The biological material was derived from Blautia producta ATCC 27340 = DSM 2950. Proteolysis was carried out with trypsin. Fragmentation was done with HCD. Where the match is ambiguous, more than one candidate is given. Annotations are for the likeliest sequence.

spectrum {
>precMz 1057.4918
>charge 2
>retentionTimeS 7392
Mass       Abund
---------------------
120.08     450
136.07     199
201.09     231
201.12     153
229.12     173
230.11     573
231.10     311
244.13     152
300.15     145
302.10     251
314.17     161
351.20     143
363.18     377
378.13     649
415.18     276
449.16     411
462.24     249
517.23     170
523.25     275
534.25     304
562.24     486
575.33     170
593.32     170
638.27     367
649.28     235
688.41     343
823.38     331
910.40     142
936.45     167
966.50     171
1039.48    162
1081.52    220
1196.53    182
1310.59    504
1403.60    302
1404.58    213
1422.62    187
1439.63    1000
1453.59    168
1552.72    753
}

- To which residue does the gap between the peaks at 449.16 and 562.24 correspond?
  It works out to 113.08, which fits leucine or isoleucine (L/I) (residue mass 113.08).

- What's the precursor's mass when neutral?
  2112.969 Da, which is the difference m/z − 1.00728 multiplied by 2.

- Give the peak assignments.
  363.18 y(3), 462.24 y(4), 575.33 y(5), 688.41 y(6), 966.50 y(8), 1081.52 y(9), 1310.59 y(11), 1439.63 y(12), 1552.72 y(13), 378.13 b(3), 449.16 b(4), 562.24 b(5), 1422.62 y(12)-17, 534.25 a(5), 201.12 int DL-28, 229.12 int DL, 300.15 int DAL, 302.10 int DDA, 415.18 int DDAL, 120.08 Imm-F, 136.07 Imm-Y

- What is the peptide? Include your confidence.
  FDDALIENDDYDLLVMGR, 99%

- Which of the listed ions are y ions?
  y3, y4, y5, y6, y8, y9, y11, y12 and y13.

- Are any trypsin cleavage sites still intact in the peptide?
  No site was missed.